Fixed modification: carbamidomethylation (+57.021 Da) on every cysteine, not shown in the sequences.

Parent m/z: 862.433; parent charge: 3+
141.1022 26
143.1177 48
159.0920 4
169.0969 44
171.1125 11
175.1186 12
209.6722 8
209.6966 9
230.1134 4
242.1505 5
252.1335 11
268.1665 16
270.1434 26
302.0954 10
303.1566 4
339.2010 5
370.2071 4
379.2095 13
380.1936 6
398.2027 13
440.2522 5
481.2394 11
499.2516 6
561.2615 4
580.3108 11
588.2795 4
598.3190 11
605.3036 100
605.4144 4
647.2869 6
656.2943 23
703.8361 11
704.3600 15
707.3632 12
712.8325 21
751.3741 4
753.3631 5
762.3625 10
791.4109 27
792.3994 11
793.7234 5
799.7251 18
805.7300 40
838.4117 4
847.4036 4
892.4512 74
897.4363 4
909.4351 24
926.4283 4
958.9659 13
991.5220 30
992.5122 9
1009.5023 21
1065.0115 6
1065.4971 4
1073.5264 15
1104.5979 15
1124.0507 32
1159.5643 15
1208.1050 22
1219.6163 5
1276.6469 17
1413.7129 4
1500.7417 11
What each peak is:
| m/z | ion |
|---|---|
| 175.1186 | y1 +R |
| 379.2095 | y3 +GF |
| 605.3036 | y5 +PE |
| 303.1566 | y5++ |
| 704.3600 | y6 +V |
| 791.4109 | y7 +S |
| 892.4512 | y8 +T |
| 991.5220 | y9 +V |
| 1104.5979 | y10 +L |
| 1219.6163 | y11 +D |
| 1276.6469 | y12 +G |
| 1413.7129 | y13 +H |
| 707.3632 | y13++ |
| 1500.7417 | y14 +S |
| 909.4351 | y16++ +WM |
| 958.9659 | y17++ +V |
| 1009.5023 | y18++ +T |
| 1073.5264 | y19++ +Q |
| 1124.0507 | y20++ +T |
| 1159.5643 | y21++ +A |
| 1208.1050 | y22++ +P |
| 805.7300 | y22+++ |
| 171.1125 | b2 +GL |
| 268.1665 | b3 +P |
| 339.2010 | b4 +A |
| 440.2522 | b5 +T |
| 588.2795 | y5-NH3 |
| 1065.0115 | y19-NH3++ |
| 838.4117 | b16-H2O++ |
| 143.1177 | a2 |
| 141.1022 | internal PA-CO |
| 169.0969 | internal PA |
| 230.1134 | internal TQ |
| 252.1335 | internal PAT-H2O |
| 270.1434 | internal PAT |
| 398.2027 | internal PATQ |
| 499.2516 | internal PATQT |
| 598.3190 | internal PATQTV |
| 159.0920 | imm W |
Possible sequences:
#1 GLPATQTVWMSHGDLVTSVPEGFR, 0.99
PTMs: none | Elemental formula: C115H177N31O35S | Explained intensity: 78% | Backbone bonds with an ion: 19 of 23 | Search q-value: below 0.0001 | Taxon: Liquorilactobacillus hordei | Observed mass: 2584.277 Da

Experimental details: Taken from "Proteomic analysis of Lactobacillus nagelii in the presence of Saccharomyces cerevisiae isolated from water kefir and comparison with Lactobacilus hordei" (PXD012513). Sample details: organism: Liquorilactobacillus hordei; strain: TMW 1.1822; material: whole culture cells; treatment: none (single culture); time: 10 hour; medium: water kefir medium. Cleaved with trypsin. Instrument = Q Exactive HF; fragmentation = HCD.